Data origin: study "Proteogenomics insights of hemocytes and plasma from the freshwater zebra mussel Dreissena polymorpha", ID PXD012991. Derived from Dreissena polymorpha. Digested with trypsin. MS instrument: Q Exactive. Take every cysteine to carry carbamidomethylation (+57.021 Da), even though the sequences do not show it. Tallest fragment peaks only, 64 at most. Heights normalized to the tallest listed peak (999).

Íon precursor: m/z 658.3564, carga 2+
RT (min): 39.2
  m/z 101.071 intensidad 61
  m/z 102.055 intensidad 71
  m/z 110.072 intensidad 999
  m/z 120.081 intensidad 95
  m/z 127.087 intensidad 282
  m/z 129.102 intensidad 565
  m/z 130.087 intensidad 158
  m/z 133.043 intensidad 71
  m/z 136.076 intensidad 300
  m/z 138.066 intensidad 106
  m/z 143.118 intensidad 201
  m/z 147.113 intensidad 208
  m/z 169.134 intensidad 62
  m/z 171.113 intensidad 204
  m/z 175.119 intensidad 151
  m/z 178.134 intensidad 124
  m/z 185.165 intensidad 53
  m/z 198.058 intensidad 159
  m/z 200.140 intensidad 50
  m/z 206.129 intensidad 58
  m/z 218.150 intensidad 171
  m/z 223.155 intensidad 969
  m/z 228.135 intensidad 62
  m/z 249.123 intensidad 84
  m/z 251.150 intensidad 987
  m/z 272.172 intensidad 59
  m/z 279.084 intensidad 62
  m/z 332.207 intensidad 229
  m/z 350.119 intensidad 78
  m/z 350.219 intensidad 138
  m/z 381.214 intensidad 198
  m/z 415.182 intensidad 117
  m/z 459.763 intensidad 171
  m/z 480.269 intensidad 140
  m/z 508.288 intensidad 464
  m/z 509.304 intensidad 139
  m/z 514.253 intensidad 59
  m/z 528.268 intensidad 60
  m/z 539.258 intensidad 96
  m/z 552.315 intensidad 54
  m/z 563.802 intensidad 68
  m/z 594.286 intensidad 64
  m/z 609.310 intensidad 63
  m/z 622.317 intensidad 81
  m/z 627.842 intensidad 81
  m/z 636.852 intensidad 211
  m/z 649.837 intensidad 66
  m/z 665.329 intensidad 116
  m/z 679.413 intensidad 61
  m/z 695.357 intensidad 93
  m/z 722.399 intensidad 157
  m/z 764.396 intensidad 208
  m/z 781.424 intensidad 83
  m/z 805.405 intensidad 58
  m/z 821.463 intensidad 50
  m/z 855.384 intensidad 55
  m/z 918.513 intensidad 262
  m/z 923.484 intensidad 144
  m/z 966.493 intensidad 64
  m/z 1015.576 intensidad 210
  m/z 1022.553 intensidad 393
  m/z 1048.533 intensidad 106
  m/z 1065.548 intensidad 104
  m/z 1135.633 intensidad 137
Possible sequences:
* HLVEDAVK(+43.01)YAK (0.90)
Calculated mass: 1314.6932 Da
Precursor mass error: +3.8 ppm
Share of listed intensity explained: 56%
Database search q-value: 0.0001
Species: Dreissena polymorpha
Observed mass: 1314.698 Da
Fragment assignments:
102.06	Imm-E
110.07	Imm-H
129.10	y1-18
130.09	y1-17
136.08	Imm-Y
143.12	int. AV-28
147.11	y1
171.11	int. AV
200.14	y2-18
218.15	y2
223.16	a2
251.15	b2
332.21	b3-18
350.22	b3
381.21	y3
415.18	int. VEDA
552.32	y4
594.29	b5
649.84	precursor-17^2+
665.33	b6
764.40	b7
966.49	y8
1048.53	y9-17
1065.55	y9